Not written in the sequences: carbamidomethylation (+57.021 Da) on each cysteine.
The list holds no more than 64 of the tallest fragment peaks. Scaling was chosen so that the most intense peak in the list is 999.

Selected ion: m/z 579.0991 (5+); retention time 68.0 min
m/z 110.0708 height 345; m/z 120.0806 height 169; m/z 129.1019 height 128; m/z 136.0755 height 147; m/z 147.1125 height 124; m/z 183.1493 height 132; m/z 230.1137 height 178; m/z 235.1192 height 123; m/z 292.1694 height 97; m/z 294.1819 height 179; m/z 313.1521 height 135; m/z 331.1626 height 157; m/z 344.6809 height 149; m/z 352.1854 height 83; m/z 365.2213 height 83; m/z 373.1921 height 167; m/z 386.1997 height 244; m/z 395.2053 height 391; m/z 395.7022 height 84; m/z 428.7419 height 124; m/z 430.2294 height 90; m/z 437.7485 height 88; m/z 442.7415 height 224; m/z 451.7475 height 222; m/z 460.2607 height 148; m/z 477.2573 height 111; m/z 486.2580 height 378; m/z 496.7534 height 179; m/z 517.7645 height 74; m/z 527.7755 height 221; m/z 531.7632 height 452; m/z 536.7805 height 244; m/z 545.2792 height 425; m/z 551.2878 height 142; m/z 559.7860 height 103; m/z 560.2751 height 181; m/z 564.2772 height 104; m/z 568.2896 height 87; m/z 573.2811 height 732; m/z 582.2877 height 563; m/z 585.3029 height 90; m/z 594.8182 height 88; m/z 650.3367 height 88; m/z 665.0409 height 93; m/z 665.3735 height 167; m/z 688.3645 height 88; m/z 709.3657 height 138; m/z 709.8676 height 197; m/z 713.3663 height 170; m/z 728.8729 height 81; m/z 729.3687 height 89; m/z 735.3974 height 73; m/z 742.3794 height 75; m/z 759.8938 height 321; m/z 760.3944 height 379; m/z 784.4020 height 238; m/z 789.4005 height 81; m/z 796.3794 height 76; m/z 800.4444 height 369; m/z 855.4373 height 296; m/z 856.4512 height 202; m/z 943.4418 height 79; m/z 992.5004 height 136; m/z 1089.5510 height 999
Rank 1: HSVNLHTICTPLTTQVPHAAGAGYAFK (prob. 99%)
Modifications: only the fixed ones
Calculated mass: 2890.4548 Da
Taxon: Toxoplasma gondii
Observed mass: 2890.459 Da
Order not fixed by the main ion series: H1-L5, P11-L12, T14-Q15, G21-A22, G23-Y24
Annotation:
m/z 110.0708 height 345 ann immonium H; m/z 120.0806 height 169 ann immonium F; m/z 129.1019 height 128 ann y1-H2O+; m/z 136.0755 height 147 ann immonium Y; m/z 147.1125 height 124 ann y1+; m/z 183.1493 height 132 ann unassigned; m/z 230.1137 height 178 ann int TQ; m/z 235.1192 height 123 ann int PH; m/z 292.1694 height 97 ann unassigned; m/z 294.1819 height 179 ann y2+; m/z 313.1521 height 135 ann int TTQ-H2O; m/z 331.1626 height 157 ann int TTQ; m/z 344.6809 height 149 ann b6++; m/z 352.1854 height 83 ann unassigned; m/z 365.2213 height 83 ann y3+; m/z 373.1921 height 167 ann unassigned; m/z 386.1997 height 244 ann b7-H2O++; m/z 395.2053 height 391 ann b7++; m/z 395.7022 height 84 ann unassigned; m/z 428.7419 height 124 ann unassigned; m/z 430.2294 height 90 ann int TTQV; m/z 437.7485 height 88 ann unassigned; m/z 442.7415 height 224 ann b8-H2O++; m/z 451.7475 height 222 ann b8++; m/z 460.2607 height 148 ann unassigned; m/z 477.2573 height 111 ann unassigned; m/z 486.2580 height 378 ann unassigned; m/z 496.7534 height 179 ann y10++; m/z 517.7645 height 74 ann unassigned; m/z 527.7755 height 221 ann unassigned; m/z 531.7632 height 452 ann b9++; m/z 536.7805 height 244 ann unassigned; m/z 545.2792 height 425 ann y11++; m/z 551.2878 height 142 ann b5+; m/z 559.7860 height 103 ann unassigned; m/z 560.2751 height 181 ann unassigned; m/z 564.2772 height 104 ann unassigned; m/z 568.2896 height 87 ann unassigned; m/z 573.2811 height 732 ann b10-H2O++; m/z 582.2877 height 563 ann b10++; m/z 585.3029 height 90 ann y5+; m/z 594.8182 height 88 ann y12++; m/z 650.3367 height 88 ann y13-NH3++; m/z 665.0409 height 93 ann unassigned; m/z 665.3735 height 167 ann unassigned; m/z 688.3645 height 88 ann b6+; m/z 709.3657 height 138 ann y14++; m/z 709.8676 height 197 ann y14++ iso1; m/z 713.3663 height 170 ann y7+; m/z 728.8729 height 81 ann b13-H2O++; m/z 729.3687 height 89 ann b13-NH3++; m/z 735.3974 height 73 ann unassigned; m/z 742.3794 height 75 ann unassigned; m/z 759.8938 height 321 ann y15++; m/z 760.3944 height 379 ann y15++ iso1; m/z 784.4020 height 238 ann y8+; m/z 789.4005 height 81 ann b7+; m/z 796.3794 height 76 ann unassigned; m/z 800.4444 height 369 ann unassigned; m/z 855.4373 height 296 ann y9+; m/z 856.4512 height 202 ann y17-NH3++; m/z 943.4418 height 79 ann unassigned; m/z 992.5004 height 136 ann y10+; m/z 1089.5510 height 999 ann y11+

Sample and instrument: The sample was prepared from Toxoplasma gondii ME49. Sample details: strain: ME49; extract: in-gel tryptic digest. Peptides were generated by digestion with trypsin. Run on Orbitrap Eclipse.